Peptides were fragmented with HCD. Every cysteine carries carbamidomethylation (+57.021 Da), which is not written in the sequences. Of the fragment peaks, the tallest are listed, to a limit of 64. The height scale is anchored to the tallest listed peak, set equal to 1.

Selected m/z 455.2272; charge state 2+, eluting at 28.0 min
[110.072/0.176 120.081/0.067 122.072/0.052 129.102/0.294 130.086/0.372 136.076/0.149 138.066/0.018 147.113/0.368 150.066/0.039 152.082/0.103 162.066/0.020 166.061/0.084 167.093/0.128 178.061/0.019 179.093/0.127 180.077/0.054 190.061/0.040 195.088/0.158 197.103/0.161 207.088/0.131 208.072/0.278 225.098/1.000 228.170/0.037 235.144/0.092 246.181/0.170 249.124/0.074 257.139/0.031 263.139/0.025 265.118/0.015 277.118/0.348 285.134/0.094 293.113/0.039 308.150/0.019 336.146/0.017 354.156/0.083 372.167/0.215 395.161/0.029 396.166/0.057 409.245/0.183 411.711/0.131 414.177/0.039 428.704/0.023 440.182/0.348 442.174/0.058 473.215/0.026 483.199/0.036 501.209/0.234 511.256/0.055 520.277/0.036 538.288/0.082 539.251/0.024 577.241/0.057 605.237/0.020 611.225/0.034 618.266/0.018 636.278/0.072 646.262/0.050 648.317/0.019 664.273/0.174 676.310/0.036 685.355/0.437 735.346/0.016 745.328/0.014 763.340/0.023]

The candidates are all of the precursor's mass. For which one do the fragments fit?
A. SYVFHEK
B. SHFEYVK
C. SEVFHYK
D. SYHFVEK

(B)
How many b and y ions match? 3 for A, 11 for B, 3 for C and 3 for D.

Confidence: near certain, 99%
Annotated peaks: 147.113 -> y1 | 246.181 -> y2 | 409.245 -> y3 | 538.288 -> y4 | 685.355 -> y5 | 411.711 -> y6^2 | 225.098 -> b2 | 372.167 -> b3 | 501.209 -> b4 | 664.273 -> b5 | 763.340 -> b6 | 129.102 -> y1-H2O | 130.086 -> y1-NH3 | 228.170 -> y2-H2O | 520.277 -> y4-H2O | 207.088 -> b2-H2O | 354.156 -> b3-H2O | 483.199 -> b4-H2O | 646.262 -> b5-H2O | 745.328 -> b6-H2O | 197.103 -> a2 | 473.215 -> a4 | 636.278 -> a5 | 735.346 -> a6 | 235.144 -> internal YV-CO | 249.124 -> internal FE-CO | 257.139 -> internal HF-CO | 263.139 -> internal YV | 265.118 -> internal EY-CO | 277.118 -> internal FE | 285.134 -> internal HF | 293.113 -> internal EY | 396.166 -> internal HFE-H2O | 414.177 -> internal HFE | 440.182 -> internal FEY | 539.251 -> internal FEYV | 577.241 -> internal HFEY | 110.072 -> imm. H | 120.081 -> imm. F | 136.076 -> imm. Y